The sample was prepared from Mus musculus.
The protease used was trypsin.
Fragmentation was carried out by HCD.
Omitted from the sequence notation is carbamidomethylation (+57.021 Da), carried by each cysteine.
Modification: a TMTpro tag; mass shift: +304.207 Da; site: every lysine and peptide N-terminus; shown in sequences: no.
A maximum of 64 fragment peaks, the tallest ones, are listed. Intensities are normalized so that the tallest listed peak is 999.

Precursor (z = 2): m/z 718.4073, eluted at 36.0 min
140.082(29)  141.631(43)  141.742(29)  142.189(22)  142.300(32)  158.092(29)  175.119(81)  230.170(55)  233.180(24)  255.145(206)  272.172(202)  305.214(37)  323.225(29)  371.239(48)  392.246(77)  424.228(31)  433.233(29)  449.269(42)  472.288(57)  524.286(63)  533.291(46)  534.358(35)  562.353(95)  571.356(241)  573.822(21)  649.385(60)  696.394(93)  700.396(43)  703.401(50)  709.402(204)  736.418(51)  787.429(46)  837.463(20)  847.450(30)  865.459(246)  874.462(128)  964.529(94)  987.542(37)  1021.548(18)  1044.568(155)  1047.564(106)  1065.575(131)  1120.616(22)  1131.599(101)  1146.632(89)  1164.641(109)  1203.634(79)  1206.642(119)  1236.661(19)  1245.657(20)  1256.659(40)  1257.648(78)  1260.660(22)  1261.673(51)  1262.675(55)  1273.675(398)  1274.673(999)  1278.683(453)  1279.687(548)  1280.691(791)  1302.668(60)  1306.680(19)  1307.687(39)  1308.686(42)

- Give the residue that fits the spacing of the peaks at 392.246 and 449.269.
  A difference of 57.023 is observed; it matches glycine (G), residue mass 57.021.

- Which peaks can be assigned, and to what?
  158.092: y1-17
175.119: y1
255.145: y2-17
272.172: y2
305.214: whole tag
371.239: y3
392.246: b1
449.269: b2
472.288: y4
534.358: a3
562.353: b3
571.356: y5
649.385: b4
700.396: y6
709.402: parent-18^2
736.418: b5
787.429: y7
837.463: a6
847.450: b6-18
865.459: b6
874.462: y8
964.529: b7
987.542: y9
1044.568: y10
1047.564: b8-18
1065.575: b8
1146.632: b9-18
1164.641: b9

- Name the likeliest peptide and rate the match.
  - SGISSEVTVPR (high)

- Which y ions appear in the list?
  y1, y2, y3, y4, y5, y6, y7, y8, y9 and y10.